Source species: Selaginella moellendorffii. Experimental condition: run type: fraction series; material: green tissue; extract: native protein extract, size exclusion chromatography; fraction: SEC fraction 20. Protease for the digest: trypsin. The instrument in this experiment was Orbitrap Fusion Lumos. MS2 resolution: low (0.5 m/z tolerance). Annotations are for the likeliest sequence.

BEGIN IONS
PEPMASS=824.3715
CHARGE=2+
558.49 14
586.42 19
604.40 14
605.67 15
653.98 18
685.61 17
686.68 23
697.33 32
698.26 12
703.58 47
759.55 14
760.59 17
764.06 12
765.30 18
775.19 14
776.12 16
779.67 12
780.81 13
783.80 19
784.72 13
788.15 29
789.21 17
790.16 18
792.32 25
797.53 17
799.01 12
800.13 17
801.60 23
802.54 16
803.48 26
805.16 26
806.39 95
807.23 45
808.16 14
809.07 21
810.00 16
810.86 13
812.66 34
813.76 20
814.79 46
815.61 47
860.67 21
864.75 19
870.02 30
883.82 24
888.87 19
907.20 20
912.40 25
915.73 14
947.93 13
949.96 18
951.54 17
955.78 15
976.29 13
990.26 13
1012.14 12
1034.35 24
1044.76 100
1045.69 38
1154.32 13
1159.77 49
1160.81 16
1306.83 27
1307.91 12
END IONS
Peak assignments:
586.42  b5-H2O
604.40  b5
697.33  y6
698.26  y6 iso1
703.58  y12 2+
815.61  prec-H2O 2+
860.67  y7
951.54  b8
1044.76  y9
1045.69  y9 iso1
1159.77  y10
1160.81  y10 iso1
1306.83  y11
1307.91  y11 iso1
Matches: {"EIVM(+15.99)DPSYGNTSYR": "99%"}
PTMs: oxidation on M4
Elemental formula: C70H106N18O26S
Error: +2.3 ppm
Bonds covered: 6 of 13
Precursor neutral mass: 1646.728 Da
Order not fixed by the main ion series: E1-I2, P6-S7, G9-R14